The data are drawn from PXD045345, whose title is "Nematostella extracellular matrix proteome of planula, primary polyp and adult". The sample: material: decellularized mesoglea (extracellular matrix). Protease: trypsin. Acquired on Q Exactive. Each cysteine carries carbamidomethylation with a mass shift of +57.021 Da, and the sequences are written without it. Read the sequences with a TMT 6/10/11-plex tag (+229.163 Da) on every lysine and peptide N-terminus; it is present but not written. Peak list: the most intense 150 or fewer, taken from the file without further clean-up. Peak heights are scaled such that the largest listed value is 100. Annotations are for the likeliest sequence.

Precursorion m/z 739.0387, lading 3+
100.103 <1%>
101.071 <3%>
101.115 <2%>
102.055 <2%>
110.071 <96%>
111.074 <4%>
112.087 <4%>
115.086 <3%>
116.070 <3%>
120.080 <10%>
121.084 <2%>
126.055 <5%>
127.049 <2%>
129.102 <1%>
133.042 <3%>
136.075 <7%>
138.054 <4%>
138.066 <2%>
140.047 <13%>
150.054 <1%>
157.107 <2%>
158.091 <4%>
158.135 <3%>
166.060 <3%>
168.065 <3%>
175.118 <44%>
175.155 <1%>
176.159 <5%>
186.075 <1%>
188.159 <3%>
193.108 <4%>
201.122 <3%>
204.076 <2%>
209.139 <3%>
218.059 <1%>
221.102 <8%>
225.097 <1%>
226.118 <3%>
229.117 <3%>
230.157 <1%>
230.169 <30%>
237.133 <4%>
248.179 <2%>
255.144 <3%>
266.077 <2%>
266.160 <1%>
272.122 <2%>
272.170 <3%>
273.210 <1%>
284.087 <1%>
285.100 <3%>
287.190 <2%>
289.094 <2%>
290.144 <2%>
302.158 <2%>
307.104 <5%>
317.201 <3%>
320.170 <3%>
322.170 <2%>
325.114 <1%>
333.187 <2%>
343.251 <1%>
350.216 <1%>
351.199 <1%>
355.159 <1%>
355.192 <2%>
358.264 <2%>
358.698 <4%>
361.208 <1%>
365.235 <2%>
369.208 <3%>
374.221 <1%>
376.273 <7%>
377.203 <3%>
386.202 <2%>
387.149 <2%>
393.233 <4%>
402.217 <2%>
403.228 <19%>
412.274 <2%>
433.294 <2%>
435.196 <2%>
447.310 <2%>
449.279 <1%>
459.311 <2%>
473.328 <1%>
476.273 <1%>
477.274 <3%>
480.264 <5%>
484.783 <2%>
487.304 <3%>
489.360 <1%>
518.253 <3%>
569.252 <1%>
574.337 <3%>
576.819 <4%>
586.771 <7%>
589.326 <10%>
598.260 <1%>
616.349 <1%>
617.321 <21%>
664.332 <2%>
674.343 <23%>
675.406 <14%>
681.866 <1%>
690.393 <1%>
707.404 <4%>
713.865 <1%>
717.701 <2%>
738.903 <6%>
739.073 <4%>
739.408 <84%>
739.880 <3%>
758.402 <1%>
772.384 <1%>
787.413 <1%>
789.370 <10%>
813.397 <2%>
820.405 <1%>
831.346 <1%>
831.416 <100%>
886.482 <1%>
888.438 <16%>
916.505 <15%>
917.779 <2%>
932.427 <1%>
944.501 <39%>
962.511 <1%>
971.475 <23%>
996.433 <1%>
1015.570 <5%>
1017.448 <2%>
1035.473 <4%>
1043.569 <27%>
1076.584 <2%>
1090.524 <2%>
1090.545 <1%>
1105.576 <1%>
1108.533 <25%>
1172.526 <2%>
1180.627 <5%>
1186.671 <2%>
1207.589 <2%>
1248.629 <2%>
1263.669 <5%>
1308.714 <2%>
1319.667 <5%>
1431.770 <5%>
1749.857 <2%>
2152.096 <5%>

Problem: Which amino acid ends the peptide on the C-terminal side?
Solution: It is arginine (R).

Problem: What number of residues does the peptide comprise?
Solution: 17 residues in total.

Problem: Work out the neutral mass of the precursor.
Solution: By the relation M = (m/z − 1.00728) × 3, M is 2214.094 Da.

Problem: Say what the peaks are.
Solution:
ion	m/z
imm. H	110.071
imm. H isotope	111.074
imm. R-NH3	112.087
imm. Y	136.075
y(1)-H2O	157.107
y(1)-NH3	158.091
y(1)	175.118
internal-DL-CO	201.122
internal-HV-CO	209.139
internal-SH	225.097
internal-DL	229.117
cleaved tag	230.169
internal-HV	237.133
internal-VDG	272.122
internal-HM(ox)	285.100
y(2)	290.144
internal-LVH	350.216
b(4)(2+)	358.698
a(1)	365.235
y(3)-NH3	386.202
internal-DGVD	387.149
b(1)	393.233
y(3)	403.228
b(2)	480.264
y(4)	518.253
y(10)(2+)	586.771
a(3)	589.326
b(3)	617.321
b(9)(2+)	664.332
y(6)	674.343
b(10)(2+)	713.865
precursor-CH4SO(3+)	717.701
y(7)	789.370
b(5)	831.416
y(8)	888.438
a(6)	916.505
b(6)	944.501
y(9)-CH4SO	971.475
a(7)	1015.570
y(9)	1035.473
b(7)	1043.569
y(10)-CH4SO	1108.533
y(10)	1172.526
b(8)	1180.627
b(9)-CH4SO	1263.669

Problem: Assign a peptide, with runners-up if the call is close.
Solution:
* YSHVDLVHM(ox)VDGVDIDR	99%

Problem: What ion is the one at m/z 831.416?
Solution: m/z 831.416 is b(5): the first 5 residues (YSHVD), charge 1+.

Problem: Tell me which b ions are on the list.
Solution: b1, b2, b3, b4, b5, b6, b7, b8, b9 and b10.